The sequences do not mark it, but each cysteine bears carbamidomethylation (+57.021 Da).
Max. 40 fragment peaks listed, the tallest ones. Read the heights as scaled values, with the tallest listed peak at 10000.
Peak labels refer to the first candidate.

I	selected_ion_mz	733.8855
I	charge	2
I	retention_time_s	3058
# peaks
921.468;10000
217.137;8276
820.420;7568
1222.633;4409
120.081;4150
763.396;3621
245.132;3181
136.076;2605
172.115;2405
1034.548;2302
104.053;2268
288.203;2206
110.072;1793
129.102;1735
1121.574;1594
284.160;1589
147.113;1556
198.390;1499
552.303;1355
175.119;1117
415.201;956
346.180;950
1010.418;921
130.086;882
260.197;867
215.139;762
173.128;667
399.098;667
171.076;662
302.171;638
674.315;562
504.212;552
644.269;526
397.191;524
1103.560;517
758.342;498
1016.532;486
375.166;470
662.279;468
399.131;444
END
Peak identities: {"147.113": "y1 +K", "260.197": "y2 +L", "552.303": "y4 +YE", "763.396": "y6 +PN", "820.420": "y7 +G", "921.468": "y8 +T", "1034.548": "y9 +L", "1121.574": "y10 +S", "1222.633": "y11 +T", "245.132": "b2 +ML", "346.180": "b3 +T", "129.102": "y1-H2O", "130.086": "y1-NH3", "1016.532": "y9-H2O", "415.201": "b4-H2O", "217.137": "a2", "215.139": "int LT", "284.160": "int LTS-H2O", "302.171": "int LTS", "375.166": "int PNY", "504.212": "int PNYE", "104.053": "imm M", "136.076": "imm Y"}
Proposed peptide: MLTSLTGPNYELK [0.99]
Modified residues: none; Elemental formula: C65H107N15O21S; Calculated monoisotopic mass: 1465.7487 Da; Precursor mass error: +5.3 ppm; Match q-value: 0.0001; Protein match: SH3_10 domain-containing protein (A0A5K4F489)

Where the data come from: Organism of origin: Schistosoma mansoni. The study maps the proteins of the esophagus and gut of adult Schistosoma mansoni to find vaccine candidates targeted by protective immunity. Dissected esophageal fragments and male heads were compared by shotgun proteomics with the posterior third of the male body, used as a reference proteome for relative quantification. Sample conditions: material: esophageal fragment; time: adult, 45 days after mouse infection. The digestion used trypsin.